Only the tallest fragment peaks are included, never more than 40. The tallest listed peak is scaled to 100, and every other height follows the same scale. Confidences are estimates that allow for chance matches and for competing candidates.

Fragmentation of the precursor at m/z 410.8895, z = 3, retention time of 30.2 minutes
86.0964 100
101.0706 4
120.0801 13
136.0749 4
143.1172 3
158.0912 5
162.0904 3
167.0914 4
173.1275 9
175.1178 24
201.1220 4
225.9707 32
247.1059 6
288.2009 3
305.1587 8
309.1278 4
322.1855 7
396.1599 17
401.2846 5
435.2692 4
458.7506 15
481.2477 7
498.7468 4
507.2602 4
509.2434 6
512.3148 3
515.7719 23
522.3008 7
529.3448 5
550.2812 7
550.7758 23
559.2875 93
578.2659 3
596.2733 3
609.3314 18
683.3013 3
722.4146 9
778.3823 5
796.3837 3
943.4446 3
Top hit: LSNH(cam)ISSLFR
Reliability: strong
PTMs: carbamidomethylation on H4 | Elemental formula: C54H87N17O16 | Calculated monoisotopic mass: 1229.6517 Da | Share of listed intensity explained: 82% | Backbone bonds with an ion: 9 of 9 | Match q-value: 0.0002 | Taxon: Homo sapiens | Measured neutral mass: 1229.647 Da | Order taken from the database: none
Ion assignments:
86.0964  immonium L/I
120.0801  immonium F
158.0912  y1-NH3
173.1275  a2
175.1178  y1
201.1220  b2
305.1587  y2-NH3
309.1278  internal NH(cam)
322.1855  y2
396.1599  internal SNH(cam)
435.2692  y3
458.7506  y7^2
481.2477  a4
507.2602  y8-NH3^2
509.2434  b4
515.7719  y8^2
522.3008  y4
550.2812  y9-H2O^2
550.7758  y9-NH3^2
559.2875  y9^2
609.3314  y5
722.4146  y6
778.3823  b7-H2O
796.3837  b7

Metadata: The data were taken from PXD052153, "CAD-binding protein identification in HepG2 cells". The biological material was derived from Homo sapiens. Sample conditions: strain: HepG2; material: cell lysate; genotype: stable expression of FLAG-tagged CAD; treatment: pull-down with bait FLAG-CAD; extract: anti-FLAG M2 affinity purification, on-bead tryptic digest. Peptides were produced with trypsin as the protease. For these measurements the instrument was Q Exactive and fragmentation was done by HCD.